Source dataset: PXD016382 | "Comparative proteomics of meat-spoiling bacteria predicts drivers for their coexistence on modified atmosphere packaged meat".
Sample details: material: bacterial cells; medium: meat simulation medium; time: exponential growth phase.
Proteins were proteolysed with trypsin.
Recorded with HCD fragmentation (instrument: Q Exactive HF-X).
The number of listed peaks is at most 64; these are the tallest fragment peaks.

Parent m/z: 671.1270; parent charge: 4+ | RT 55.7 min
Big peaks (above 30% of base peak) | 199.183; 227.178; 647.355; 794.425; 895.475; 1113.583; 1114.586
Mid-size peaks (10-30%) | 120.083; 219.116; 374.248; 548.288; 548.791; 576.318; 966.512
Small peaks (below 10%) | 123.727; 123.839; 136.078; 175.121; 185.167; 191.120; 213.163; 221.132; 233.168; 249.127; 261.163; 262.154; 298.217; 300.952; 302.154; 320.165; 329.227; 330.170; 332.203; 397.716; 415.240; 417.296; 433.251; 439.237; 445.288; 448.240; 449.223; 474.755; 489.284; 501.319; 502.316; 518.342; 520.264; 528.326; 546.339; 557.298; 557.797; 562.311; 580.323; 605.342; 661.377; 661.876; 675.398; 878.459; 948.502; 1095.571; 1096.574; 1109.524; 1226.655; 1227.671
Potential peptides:
  LYLHHILIMPSYQGQGLSQELLK	0.55
  something else	0.45
Precursor neutral mass: 2680.479 Da
Assigned peaks:
136.078: immonium Y
502.316: y4